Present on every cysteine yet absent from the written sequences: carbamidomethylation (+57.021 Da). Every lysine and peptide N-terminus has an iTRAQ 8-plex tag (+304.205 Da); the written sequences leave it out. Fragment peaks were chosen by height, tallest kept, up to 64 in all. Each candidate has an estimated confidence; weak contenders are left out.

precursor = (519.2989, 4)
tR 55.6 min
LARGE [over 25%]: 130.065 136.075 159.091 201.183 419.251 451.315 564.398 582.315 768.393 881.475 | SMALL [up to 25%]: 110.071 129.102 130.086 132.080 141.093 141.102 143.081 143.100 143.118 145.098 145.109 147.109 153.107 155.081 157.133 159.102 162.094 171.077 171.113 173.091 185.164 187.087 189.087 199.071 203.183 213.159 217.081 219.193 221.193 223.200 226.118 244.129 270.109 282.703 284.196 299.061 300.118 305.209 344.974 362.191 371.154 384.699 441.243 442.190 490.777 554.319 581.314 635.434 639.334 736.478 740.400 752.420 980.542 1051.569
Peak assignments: 451.32 is y1; 159.09 is imm(W); 582.32 is b2; 419.25 is b1; 881.48 is b4; 136.08 is imm(Y); 564.40 is y2; 768.39 is b3; 554.32 is a2; 171.11 is int. VA; 740.40 is a3; 980.54 is b5; 305.21 is whole tag; 217.08 is int. TD; 199.07 is int. TD-H2O; 173.09 is int. AT; 185.16 is int. LV-CO; 213.16 is int. LV; 635.43 is y3; 282.70 is y2^2+; 143.08 is int. AA; 155.08 is int. AT-H2O; 143.12 is int. VA-CO; 244.13 is int. AAT; 284.20 is int. LVA; 226.12 is int. AAT-H2O; 736.48 is y4; 189.09 is int. TD-CO
Top candidate: NYWLVAATDTAIK
Confidence: secure, 99%
Precursor error: -2.7 ppm | Matched intensity: 66% | Observed mass: 2073.166 Da

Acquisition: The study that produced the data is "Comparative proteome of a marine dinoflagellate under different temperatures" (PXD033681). Source species: Prorocentrum donghaiense. Sample details: material: cells; medium: K medium in filtered seawater (30 psu); itraq mix: 19, 22, 25 and 28 °C, two biological replicates each. Proteolysis: trypsin. Precursors were fragmented using HCD; instrument: Q Exactive.